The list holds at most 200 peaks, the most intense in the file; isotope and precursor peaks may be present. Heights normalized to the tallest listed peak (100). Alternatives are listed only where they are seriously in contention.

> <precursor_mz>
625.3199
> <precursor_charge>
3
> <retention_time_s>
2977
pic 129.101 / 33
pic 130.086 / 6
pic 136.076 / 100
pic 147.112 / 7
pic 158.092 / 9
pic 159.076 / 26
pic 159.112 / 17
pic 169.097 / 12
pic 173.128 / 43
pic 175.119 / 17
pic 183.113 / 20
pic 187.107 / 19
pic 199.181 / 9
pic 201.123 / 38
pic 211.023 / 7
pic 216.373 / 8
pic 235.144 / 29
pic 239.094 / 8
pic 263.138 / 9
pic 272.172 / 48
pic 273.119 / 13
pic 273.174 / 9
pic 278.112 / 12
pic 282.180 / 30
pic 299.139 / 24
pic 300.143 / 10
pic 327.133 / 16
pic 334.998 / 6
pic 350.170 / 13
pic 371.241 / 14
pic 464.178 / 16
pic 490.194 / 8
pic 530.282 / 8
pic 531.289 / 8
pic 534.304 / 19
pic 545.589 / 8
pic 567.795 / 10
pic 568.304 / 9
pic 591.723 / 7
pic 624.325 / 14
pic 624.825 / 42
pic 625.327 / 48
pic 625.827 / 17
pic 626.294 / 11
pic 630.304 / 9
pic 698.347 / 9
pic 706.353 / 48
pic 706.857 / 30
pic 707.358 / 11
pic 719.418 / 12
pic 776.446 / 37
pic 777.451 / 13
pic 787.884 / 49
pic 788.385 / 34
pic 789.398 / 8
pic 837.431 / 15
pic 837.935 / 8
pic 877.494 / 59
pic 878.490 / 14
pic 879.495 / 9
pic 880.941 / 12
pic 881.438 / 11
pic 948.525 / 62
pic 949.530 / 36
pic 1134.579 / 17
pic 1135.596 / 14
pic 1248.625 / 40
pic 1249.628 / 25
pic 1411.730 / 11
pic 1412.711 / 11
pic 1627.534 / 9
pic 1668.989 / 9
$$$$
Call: ISVYYNE[Carbamidomethyl]ATGGKYVPR (prob. 90%)
Formula: C85H128N22O26; Theoretical neutral mass: 1872.9370 Da; Mass error: +0.5 ppm; Protein's organism: Mus musculus; Measured neutral mass: 1872.938 Da
Annotation: imm. Y (136.076), y9 (948.525), y8 (877.494), y13(2+) (787.884), y2 (272.172), y12(2+) (706.353), a2 (173.128), y11 (1248.625), b2 (201.123), y7 (776.446), y9 iso1 (949.530), y13(2+) iso1 (788.385), y12(2+) iso1 (706.857), b3-H2O (282.180), internal VY-CO (235.144), internal TG (159.076), y11 iso1 (1249.628), internal YY-CO (299.139), b2-H2O (183.113), internal SV (187.107), y4 (534.304), internal SV-CO (159.112), y1 (175.119), y10 (1134.579), internal YNE[Carbamidomethyl] (464.178), internal YY (327.133), y14(2+) (837.431), y8 iso1 (878.490), y3 (371.241), y7 iso1 (777.451), internal SVY (350.170), internal SV-H2O (169.097), internal YN (278.112), y6 (719.418), y15(2+) (880.941), y12(2+) iso2 (707.358), y15(2+) iso1 (881.438), internal YY-CO iso1 (300.143), y10(2+) (567.795), y1-NH3 (158.092), y2 iso1 (273.174), internal VY (263.138), y8 iso2 (879.495), y14(2+) iso1 (837.935)

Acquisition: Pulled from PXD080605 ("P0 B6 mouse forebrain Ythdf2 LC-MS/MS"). The sample material stems from Mus musculus. Sample conditions: strain: C57BL/6; material: forebrain; time: postnatal day 0; genotype: wild type; treatment: Ythdf2 antibody pull-down; extract: co-immunoprecipitation, in-gel digest. Peptides were produced with trypsin as the protease. How were the spectra acquired? On Q Exactive Plus, using HCD.